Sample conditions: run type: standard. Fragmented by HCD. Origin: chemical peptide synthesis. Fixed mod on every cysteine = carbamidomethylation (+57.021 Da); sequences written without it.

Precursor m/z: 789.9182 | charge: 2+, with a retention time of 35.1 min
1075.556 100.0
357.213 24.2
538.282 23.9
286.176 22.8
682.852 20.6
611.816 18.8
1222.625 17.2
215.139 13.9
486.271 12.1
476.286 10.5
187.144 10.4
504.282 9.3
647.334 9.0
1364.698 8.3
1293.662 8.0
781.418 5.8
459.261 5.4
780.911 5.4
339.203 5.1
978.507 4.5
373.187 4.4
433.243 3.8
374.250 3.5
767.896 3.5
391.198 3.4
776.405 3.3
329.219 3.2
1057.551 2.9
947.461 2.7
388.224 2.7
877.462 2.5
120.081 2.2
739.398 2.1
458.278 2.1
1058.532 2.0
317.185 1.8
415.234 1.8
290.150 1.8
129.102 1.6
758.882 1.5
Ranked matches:
#1 TLAAFPTTCLERAK (0.99)
Mods: only the fixed ones | Chemical formula: C69H115N19O21S | Error: -1.1 ppm | Cleavages seen: 9 of 13 | Measured neutral mass: 1577.822 Da | Order not shown by the fragments: C9-E11, R12-K14
Ions assigned: 374.250 is y3 +RAK | 776.405 is y6 +CLE | 877.462 is y7 +T | 978.507 is y8 +T | 1075.556 is y9 +P | 538.282 is y9++ | 1222.625 is y10 +F | 611.816 is y10++ | 1293.662 is y11 +A | 647.334 is y11++ | 1364.698 is y12 +A | 682.852 is y12++ | 739.398 is y13++ +L | 215.139 is b2 +TL | 286.176 is b3 +A | 357.213 is b4 +A | 504.282 is b5 +F | 129.102 is y1-H2O | 1057.551 is y9-H2O | 339.203 is b4-H2O | 486.271 is b5-H2O | 1058.532 is b10-H2O | 187.144 is a2 | 329.219 is a4 | 476.286 is a5 | 780.911 is precursor-H2O++ | 290.150 is int. AAF | 120.081 is imm(F) | 781.418 is precursor-H2O++ isotope